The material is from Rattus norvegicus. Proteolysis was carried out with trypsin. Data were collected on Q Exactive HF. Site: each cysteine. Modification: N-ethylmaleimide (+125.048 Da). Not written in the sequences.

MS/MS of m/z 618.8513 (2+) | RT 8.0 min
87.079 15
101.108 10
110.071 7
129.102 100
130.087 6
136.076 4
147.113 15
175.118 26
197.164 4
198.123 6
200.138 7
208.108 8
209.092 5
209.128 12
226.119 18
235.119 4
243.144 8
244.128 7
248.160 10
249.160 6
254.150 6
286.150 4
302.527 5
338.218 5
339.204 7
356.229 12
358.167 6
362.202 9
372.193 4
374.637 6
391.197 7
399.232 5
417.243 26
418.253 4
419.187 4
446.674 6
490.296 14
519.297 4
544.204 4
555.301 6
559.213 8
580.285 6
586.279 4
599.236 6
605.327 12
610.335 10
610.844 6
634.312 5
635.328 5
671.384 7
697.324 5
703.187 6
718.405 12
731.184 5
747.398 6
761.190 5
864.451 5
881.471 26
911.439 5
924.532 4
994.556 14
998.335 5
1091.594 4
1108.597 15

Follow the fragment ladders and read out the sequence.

At charge 2+, a precursor m/z of 618.8513 gives a neutral mass of 1235.688 Da.

Here is the y series, read from the C-terminus and starting from water plus a proton (19.018):
y1 147.113: +128.095 = K
y2 248.160: +101.047 = T
y3 362.202: +114.042 = N
y4 490.296: +128.094 = K
y5 605.327: +115.031 = D
y6 718.405: +113.078 = L/I
y7 881.471: +163.066 = Y
y8 994.556: +113.085 = L/I
y9 1108.597: +114.041 = N
From the final y ion to the whole peptide (MH+): 128.10 = K

The b-ion series, read from the N-terminus, with a start of 1.007 (one proton):
b2 243.144: +242.137 = possibly E + L/I, or K + N
b3 356.229: +113.085 = L/I
b4 519.297: +163.068 = Y
b6 747.398: +228.101 = possibly D + L/I, or E + V, or M + P, or N + N

Peptide: KNIYIDKNTK | calculated mass: 1235.687 Da. The masses do not tell L from I, so that choice is not read from the ladders.

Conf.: 99%
Matched peaks:
y1-H2O 129.102
y7 881.471
b2-NH3 226.119
y9 1108.597
y1 147.113
y4 490.296
y8 994.556
y6 718.405
y5 605.327
b3 356.229
a1 101.108
y2 248.160
p-NH3(2+) 610.335
y3 362.202
b2 243.144
int(NIY) 391.197
b3-NH3 339.204
y1-NH3 130.087
b6 747.398
b3-H2O 338.218
y7-NH3 864.451
Y immonium 136.076
b4 519.297